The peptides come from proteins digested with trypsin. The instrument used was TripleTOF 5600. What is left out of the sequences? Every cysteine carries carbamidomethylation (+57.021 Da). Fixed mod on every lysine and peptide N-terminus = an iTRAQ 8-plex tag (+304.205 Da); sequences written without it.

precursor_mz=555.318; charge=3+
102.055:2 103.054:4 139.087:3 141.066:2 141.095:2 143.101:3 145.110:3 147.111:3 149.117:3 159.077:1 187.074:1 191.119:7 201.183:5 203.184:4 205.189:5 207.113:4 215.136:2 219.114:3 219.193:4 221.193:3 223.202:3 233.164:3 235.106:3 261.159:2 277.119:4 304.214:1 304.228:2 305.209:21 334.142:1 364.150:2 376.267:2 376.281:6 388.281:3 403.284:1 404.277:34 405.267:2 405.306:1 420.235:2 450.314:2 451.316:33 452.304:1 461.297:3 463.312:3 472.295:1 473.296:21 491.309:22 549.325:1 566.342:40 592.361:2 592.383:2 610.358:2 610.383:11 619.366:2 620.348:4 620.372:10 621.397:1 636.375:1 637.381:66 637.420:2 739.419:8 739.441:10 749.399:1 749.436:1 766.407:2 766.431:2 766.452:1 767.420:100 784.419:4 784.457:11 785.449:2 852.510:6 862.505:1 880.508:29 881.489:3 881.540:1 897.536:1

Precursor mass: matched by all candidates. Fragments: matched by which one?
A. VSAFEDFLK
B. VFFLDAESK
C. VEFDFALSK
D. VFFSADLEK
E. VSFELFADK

E, that is, VSFELFADK. In terms of matched b and y ions, the counts are 3 for A, 2 for B, 2 for C, 3 for D and 9 for E.

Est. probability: 0.99
Annotation:
- 102.055: imm(E)
- 207.113: internal-SF-CO
- 219.114: internal-FA
- 233.164: internal-LF-CO
- 235.106: internal-SF
- 261.159: internal-LF
- 277.119: internal-FE
- 305.209: whole tag
- 364.150: internal-SFE
- 376.281: a1
- 404.277: b1
- 451.316: y1
- 463.312: a2
- 473.296: b2-H2O
- 491.309: b2
- 549.325: precursor-H2O+++
- 566.342: y2
- 610.383: a3
- 619.366: y3-H2O
- 620.348: y3-NH3
- 620.372: b3-H2O
- 637.381: y3
- 749.399: b4-H2O
- 766.431: y4-H2O
- 767.420: b4
- 784.457: y4
- 852.510: a5
- 862.505: b5-H2O
- 880.508: b5
- 897.536: y5